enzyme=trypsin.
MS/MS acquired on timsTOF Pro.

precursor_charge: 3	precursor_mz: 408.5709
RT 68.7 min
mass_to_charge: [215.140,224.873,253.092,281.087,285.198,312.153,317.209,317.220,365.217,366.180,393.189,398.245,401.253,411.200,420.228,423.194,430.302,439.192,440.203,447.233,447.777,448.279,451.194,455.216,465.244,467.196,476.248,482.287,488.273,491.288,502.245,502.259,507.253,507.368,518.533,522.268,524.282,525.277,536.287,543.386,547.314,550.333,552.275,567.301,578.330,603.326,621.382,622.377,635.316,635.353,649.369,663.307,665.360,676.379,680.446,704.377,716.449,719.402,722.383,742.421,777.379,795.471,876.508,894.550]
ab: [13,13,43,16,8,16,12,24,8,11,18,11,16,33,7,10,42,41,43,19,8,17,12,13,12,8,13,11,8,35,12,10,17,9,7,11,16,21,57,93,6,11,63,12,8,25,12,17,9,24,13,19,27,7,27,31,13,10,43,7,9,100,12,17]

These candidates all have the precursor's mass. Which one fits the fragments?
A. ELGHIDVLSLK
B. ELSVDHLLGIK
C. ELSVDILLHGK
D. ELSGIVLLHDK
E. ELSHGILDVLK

B, that is, ELSVDHLLGIK. Matched b and y ions per candidate: 1 for A, 9 for B, 6 for C, 3 for D and 3 for E.

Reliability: near certain, 99%
Explained peaks: 215.14 is a2; 312.15 is b3-18; 317.22 is y3; 366.18 is internal DHL; 398.25 is y7^2+; 430.30 is y4; 439.19 is internal SVDH; 447.78 is y8^2+; 465.24 is internal VDHL; 482.29 is y9-18^2+; 491.29 is y9^2+; 543.39 is y5; 663.31 is b6-18; 680.45 is y6; 795.47 is y7; 894.55 is y8